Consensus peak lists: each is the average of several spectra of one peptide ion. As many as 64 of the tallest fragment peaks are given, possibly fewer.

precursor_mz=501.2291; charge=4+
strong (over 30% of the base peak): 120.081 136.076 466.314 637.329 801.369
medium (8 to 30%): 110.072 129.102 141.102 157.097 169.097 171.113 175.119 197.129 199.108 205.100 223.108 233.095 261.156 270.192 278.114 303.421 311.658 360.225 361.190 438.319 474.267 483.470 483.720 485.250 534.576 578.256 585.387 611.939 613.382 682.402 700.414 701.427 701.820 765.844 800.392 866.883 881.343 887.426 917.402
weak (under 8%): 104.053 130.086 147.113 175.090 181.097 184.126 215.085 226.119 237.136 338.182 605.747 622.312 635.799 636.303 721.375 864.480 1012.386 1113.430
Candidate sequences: {"APTMAEMYRDDVHFYR": "confident"}
Modifications: none; Matched intensity: 55%; Backbone bonds with an ion: 11 of 15
Ion assignments:
y1 175.119
y2 338.182
y3 485.250
y4 622.312
y4^2 311.658
y5 721.375
y5^2 361.190
y9^2 635.799
y11^2 765.844
y12^2 801.369
y12^3 534.576
y13^2 866.883
y13^3 578.256
y14^2 917.402
y14^3 611.939
y15^4 483.470
b2 169.097
a2 141.102
internal-PT-28 171.113
internal-PT-18 181.097
internal-PT 199.108
internal-TM-28 205.100
internal-TM-18 215.085
internal-TM 233.095
internal-VH 237.136
M immonium 104.053
H immonium 110.072
F immonium 120.081
Y immonium 136.076
y15^4 M+1 483.720
y9^2 M+1 636.303

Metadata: Organism(s): Escherichia coli. Fragmentation method: HCD.